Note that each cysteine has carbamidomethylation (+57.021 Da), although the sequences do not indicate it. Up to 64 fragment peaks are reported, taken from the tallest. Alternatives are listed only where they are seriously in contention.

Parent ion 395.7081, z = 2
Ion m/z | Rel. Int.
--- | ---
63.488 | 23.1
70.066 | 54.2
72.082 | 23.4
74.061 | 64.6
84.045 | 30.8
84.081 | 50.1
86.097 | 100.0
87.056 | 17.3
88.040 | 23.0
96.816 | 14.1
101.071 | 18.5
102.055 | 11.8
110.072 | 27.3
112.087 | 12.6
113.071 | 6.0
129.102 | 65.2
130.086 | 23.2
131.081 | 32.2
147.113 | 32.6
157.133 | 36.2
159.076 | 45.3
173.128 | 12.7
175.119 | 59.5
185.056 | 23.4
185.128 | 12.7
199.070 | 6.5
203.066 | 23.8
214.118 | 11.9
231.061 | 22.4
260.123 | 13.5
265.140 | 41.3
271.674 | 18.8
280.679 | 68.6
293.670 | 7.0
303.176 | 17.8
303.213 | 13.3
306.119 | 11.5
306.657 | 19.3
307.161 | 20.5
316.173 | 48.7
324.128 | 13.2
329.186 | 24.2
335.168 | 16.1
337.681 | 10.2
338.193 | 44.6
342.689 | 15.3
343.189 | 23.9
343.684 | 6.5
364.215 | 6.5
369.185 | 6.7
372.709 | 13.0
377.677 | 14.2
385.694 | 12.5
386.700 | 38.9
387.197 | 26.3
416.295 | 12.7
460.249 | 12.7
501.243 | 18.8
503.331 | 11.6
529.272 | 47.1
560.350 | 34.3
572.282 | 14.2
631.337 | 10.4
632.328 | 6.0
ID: DDGSIKR (99%)
Chemical formula: C31H55N11O13 | Precursor error: +4.5 ppm | Matched intensity: 36% | Bonds covered: 6 of 6 | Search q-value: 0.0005 | Observed mass: 789.402 Da | Order taken from the database: none
Interpreted peaks:
86.097 → L/I immonium
280.679 → y5++
175.119 → y1+
84.081 → K-NH3 immonium
338.193 → y6++
386.700 → prec-H2O++
560.350 → y5+
387.197 → prec-NH3++
329.186 → y6-H2O++
203.066 → a2+
88.040 → a1+
231.061 → b2+
271.674 → y5-H2O++
303.213 → y2+
416.295 → y3+
112.087 → R-NH3 immonium
503.331 → y4+

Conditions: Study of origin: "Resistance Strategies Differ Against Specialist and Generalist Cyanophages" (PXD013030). Sample details: organism: Synechococcus; treatment: uninfected. The proteins were cleaved with trypsin. Setup: Q Exactive, HCD.